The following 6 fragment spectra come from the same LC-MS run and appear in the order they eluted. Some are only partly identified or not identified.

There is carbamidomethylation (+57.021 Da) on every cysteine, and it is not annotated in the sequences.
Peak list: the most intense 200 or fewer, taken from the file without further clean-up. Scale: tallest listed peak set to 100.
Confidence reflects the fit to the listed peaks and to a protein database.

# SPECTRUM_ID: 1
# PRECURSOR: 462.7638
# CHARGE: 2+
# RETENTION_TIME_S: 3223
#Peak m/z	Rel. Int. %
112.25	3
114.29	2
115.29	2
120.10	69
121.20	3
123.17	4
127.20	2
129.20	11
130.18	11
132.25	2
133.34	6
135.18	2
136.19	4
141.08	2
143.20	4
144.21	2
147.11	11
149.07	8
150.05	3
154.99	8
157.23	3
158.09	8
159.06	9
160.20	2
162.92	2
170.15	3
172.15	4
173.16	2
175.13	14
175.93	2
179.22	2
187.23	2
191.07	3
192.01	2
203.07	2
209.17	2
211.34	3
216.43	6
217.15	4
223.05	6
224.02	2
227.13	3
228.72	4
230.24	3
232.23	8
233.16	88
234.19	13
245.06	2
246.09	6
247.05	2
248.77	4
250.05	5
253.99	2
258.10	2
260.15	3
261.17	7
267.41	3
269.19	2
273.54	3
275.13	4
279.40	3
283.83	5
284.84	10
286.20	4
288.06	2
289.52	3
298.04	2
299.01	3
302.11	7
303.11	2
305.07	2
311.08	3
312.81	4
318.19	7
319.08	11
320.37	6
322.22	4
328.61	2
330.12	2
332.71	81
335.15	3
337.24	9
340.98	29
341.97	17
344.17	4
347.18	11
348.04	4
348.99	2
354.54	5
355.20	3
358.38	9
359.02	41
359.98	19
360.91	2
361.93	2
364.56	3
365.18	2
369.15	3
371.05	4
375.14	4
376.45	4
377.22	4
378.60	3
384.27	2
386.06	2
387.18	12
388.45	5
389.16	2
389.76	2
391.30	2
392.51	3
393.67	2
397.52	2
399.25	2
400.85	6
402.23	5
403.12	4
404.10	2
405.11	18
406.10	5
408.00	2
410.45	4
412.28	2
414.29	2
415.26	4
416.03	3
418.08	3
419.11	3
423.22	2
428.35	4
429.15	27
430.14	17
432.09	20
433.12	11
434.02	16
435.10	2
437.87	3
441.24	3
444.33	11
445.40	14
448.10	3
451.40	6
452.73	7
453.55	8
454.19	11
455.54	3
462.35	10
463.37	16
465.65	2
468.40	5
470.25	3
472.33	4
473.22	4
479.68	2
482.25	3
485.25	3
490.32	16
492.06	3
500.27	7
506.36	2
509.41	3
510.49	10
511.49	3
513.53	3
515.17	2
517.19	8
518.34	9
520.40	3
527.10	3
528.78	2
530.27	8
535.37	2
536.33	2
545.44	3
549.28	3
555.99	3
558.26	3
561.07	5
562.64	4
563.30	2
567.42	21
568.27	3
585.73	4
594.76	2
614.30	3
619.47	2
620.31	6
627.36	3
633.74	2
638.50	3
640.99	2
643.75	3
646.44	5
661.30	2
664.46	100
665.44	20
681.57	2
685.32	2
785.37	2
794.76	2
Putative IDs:
#1 LFPGYSLK: 55%
#2 LFPGYLSK: 30%
These differ by one swap of neighbours.
Neutral mass: 923.513 Da
Peak assignments for the leading candidate:
imm. F 120.10
y1-H2O 129.20
y1-NH3 130.18
imm. Y 136.19
y1 147.11
a2 233.16
y6++ 332.71
y3 347.18
b3 358.38
b4 415.26
y4 510.49
y4 M+1 511.49
y5 567.42
y5 M+1 568.27
y6 664.46

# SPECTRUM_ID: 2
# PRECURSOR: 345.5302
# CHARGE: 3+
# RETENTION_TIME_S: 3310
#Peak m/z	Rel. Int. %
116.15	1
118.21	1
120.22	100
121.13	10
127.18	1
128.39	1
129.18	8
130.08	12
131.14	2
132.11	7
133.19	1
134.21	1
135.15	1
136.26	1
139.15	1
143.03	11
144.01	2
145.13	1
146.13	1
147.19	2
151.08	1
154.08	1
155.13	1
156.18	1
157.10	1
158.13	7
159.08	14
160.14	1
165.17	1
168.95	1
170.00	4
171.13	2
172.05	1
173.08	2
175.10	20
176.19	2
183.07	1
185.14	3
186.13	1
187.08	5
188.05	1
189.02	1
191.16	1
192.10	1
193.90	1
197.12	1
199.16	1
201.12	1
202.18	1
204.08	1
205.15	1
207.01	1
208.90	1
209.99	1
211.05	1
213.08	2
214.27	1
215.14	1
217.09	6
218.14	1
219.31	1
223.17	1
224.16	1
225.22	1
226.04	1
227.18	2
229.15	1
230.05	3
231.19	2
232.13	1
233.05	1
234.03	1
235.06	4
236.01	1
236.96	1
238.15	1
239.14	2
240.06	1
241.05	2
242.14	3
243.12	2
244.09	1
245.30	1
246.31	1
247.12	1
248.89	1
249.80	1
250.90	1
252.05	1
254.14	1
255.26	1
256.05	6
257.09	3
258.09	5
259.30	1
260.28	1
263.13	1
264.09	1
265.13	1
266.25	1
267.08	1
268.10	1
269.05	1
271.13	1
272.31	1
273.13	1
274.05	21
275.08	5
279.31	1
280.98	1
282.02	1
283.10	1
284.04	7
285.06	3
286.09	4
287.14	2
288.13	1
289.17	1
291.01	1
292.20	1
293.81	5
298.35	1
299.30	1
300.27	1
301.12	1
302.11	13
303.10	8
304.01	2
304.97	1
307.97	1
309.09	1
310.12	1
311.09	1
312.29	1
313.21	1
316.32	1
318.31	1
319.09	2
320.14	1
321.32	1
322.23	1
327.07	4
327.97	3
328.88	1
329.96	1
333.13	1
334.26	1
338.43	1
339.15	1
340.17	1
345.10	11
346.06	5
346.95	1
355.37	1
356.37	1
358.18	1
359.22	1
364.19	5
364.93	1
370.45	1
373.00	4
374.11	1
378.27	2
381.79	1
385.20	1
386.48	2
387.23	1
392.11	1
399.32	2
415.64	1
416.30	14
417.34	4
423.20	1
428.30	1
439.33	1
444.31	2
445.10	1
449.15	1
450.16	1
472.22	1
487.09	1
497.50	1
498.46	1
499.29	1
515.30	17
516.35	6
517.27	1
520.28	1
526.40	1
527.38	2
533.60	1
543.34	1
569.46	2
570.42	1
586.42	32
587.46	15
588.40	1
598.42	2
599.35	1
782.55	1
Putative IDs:
#1 FDWAVLKR: 95%
Modified residues: none; Chemical formula: C50H75N13O11; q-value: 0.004; Neutral mass: 1033.569 Da; Stretches of unproven order: F1-W3, L6-K7
Peak assignments:
imm. F 120.22
imm. W 159.08
y1 175.10
a2 235.06
y5++ 293.81
y3 416.30
y3 M+1 417.34
y4 515.30
y4 M+1 516.35
y5 586.42
y5 M+1 587.46

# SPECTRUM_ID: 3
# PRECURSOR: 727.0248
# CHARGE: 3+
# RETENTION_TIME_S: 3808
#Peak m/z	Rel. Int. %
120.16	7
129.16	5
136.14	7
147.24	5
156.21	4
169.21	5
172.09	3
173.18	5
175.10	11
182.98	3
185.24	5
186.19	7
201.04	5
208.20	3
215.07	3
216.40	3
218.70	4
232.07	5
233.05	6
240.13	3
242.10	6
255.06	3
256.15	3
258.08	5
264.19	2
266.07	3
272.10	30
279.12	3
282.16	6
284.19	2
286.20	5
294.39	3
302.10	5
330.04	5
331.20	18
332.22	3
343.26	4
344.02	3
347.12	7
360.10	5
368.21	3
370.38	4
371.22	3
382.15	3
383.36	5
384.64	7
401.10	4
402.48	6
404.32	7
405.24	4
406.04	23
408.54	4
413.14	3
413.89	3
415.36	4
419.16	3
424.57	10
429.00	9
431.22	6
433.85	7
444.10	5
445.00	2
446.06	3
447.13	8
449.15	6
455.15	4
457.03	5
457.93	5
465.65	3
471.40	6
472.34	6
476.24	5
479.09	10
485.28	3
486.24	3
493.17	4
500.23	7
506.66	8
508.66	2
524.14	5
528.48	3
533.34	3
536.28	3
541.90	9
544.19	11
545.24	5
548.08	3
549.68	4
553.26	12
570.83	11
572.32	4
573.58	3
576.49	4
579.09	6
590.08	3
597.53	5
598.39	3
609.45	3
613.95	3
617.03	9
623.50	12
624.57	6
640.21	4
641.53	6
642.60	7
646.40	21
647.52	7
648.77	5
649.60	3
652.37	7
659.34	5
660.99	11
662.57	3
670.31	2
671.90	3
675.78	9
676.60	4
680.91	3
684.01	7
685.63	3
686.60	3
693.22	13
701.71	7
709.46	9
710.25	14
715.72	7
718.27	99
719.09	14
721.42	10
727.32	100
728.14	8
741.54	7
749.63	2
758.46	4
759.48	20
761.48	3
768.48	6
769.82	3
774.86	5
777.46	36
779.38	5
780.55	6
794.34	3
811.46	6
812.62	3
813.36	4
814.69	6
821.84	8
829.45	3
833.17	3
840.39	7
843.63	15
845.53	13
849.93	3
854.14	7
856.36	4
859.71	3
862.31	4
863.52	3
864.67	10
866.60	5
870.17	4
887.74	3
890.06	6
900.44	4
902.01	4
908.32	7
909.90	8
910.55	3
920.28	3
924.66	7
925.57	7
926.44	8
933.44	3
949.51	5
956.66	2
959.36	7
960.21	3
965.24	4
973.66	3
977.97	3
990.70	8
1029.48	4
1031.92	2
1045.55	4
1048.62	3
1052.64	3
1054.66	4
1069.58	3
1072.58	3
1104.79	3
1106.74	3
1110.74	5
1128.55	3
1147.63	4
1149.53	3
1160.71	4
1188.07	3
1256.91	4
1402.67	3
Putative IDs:
#1 EAEQRYPPVGQFMTVDGVR: 90%
Modified residues: none; Chemical formula: C95H147N27O30S; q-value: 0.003; Source protein: Alpha/beta hydrolase (KEC54_00270, A0AAX3WH99); Position in protein: 43-61; Neutral mass: 2178.053 Da; Stretches of unproven order: E1-A2, E3-F12, T14-D16, G17-V18
Peak assignments:
imm. F 120.16
imm. Y 136.14
y1 175.10
b2 201.04
y3 331.20
y6 646.40
y6 M+1 647.52
p-H2O+++ 721.42
b6-H2O or y7-H2O 759.48
y7 777.46

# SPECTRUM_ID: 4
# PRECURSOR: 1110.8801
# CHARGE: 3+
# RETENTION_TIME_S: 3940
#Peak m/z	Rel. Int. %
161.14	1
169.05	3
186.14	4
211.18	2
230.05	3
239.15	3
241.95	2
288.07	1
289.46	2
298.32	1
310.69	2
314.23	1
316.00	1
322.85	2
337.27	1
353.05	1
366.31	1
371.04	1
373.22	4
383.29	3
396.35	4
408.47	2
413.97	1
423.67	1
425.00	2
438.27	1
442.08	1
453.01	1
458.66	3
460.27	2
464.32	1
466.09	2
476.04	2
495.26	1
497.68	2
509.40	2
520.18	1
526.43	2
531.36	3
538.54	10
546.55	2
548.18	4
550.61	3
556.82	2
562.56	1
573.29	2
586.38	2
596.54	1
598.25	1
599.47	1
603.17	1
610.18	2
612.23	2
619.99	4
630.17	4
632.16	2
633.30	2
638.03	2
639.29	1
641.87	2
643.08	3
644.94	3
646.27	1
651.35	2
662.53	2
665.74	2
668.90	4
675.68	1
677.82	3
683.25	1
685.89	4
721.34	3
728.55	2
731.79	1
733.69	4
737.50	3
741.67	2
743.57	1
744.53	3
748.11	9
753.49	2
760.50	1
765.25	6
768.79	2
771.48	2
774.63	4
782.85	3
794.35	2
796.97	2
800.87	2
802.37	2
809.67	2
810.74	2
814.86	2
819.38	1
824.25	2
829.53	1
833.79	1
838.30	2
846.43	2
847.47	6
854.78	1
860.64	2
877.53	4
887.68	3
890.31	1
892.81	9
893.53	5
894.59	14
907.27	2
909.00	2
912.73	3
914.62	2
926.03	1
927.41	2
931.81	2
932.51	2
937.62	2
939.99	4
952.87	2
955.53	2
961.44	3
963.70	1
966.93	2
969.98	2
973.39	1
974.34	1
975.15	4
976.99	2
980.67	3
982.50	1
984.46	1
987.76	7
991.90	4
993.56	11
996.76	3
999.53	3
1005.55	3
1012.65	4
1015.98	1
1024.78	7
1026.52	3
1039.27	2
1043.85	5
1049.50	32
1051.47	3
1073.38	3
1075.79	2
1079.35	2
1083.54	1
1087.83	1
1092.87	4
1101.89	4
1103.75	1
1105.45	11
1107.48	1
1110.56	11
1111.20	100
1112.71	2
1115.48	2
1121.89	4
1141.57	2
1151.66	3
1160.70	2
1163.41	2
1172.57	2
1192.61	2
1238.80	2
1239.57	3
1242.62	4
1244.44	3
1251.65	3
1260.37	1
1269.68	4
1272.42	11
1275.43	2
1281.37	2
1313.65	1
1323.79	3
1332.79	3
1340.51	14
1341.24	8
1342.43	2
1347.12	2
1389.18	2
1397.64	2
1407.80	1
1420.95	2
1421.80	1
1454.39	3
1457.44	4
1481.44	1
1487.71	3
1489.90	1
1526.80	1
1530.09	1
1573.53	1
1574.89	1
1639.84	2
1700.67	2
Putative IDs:
#1 GQPAALIHGNYCGLGNNAPRPPIDALDAACAR: 90%
Modified residues: only the fixed ones; Chemical formula: C141H224N46O44S2; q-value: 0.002; Source protein: Phospholipase A2 domain-containing protein (KEC54_00230, A0AAX3WFE0); Position in protein: 28-59; Neutral mass: 3329.618 Da; Stretches of unproven order: G1-Q2, P3-A4, A5-I7, G9-G13, G15-R20, P22-D24, A25-D27, A29-R32
Peak assignments:
b2-NH3 169.05
b2 186.14
y4++ 239.15
y10++ or b6 538.54
y5 548.18
b7 651.35
y8 847.47
y18++ 939.99
y28+++ 993.56
y19++ 996.76
y30+++ 1049.50
y11 1172.57
b24++ 1242.62
y12-H2O 1251.65
y12 1269.68
y24++ 1272.42
y25++ 1340.51

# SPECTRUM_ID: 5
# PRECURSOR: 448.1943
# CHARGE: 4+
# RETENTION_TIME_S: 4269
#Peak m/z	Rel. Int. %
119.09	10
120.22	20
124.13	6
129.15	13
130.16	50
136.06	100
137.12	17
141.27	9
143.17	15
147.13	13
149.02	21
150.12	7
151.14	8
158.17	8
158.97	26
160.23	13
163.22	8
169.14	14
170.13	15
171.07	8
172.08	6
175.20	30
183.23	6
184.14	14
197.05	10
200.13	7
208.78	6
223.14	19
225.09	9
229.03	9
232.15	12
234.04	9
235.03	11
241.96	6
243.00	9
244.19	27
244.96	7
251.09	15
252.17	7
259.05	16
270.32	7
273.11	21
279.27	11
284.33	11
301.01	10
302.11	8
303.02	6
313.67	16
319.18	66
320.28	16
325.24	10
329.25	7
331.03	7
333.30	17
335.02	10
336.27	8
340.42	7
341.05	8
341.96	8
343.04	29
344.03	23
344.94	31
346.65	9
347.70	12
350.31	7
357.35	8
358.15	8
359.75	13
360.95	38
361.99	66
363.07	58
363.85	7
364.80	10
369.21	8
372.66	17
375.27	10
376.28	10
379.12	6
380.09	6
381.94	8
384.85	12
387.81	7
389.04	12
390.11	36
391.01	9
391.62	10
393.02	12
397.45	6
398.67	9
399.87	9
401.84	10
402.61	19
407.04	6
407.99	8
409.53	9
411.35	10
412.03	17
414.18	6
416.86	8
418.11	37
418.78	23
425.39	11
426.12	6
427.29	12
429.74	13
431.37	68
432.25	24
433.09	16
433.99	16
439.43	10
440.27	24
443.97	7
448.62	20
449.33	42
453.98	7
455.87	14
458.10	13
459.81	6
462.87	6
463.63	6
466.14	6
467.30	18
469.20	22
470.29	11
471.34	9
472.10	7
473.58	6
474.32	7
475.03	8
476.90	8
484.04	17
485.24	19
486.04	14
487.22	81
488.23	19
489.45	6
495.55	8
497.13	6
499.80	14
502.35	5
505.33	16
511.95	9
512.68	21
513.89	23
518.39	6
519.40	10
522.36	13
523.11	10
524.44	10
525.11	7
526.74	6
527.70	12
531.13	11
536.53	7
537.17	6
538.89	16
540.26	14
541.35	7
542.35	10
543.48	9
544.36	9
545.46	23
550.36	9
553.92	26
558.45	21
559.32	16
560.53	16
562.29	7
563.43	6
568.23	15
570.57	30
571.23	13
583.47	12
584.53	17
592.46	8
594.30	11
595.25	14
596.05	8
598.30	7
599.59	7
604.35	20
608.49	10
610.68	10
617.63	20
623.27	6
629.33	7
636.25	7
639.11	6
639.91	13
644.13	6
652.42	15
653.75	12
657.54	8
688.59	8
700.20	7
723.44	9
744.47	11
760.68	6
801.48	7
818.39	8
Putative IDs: unidentified
Neutral mass: 1788.748 Da

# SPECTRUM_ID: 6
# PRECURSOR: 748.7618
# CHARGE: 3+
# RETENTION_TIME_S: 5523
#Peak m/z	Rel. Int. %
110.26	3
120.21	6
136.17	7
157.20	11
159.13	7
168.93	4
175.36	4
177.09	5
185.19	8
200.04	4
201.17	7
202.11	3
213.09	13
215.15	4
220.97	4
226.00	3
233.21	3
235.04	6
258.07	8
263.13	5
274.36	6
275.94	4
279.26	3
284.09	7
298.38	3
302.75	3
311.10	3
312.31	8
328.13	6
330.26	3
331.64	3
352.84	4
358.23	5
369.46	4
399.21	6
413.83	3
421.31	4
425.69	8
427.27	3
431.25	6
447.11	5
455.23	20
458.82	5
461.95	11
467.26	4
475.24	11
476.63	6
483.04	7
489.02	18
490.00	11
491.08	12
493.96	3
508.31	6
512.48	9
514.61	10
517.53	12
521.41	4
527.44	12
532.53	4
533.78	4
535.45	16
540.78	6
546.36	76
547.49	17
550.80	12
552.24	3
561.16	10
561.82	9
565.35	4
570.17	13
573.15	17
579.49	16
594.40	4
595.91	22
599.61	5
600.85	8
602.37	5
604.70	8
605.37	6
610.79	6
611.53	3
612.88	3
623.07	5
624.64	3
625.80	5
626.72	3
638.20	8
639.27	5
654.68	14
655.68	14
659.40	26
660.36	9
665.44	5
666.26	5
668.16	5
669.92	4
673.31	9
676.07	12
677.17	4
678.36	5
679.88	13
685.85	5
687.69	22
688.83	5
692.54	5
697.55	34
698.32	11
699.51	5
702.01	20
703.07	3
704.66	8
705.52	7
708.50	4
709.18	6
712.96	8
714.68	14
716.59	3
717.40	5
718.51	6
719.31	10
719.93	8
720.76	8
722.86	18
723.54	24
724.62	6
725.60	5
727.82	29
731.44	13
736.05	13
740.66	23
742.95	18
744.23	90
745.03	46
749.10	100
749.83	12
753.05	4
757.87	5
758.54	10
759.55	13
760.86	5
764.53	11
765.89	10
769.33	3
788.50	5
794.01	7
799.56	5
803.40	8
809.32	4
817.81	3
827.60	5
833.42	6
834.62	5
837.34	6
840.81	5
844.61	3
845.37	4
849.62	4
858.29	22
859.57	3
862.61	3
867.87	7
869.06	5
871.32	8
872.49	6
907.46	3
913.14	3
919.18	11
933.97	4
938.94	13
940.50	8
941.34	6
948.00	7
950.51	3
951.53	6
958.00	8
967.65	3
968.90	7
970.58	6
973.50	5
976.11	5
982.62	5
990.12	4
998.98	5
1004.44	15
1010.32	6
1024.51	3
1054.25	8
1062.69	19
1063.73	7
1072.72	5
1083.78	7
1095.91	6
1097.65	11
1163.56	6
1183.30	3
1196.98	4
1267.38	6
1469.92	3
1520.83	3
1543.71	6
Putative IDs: no reliable match
Neutral mass: 2243.264 Da

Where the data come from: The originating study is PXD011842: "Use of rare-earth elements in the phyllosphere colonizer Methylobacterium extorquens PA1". The sample was obtained from Methylorubrum extorquens PA1. Recorded for this sample: strain: PA1; material: bacterial cells; setting: in planta (Arabidopsis thaliana phyllosphere). enzyme=trypsin. Run on Orbitrap Fusion, fragmented with HCD. Fragment m/z values are accurate only to about 0.5.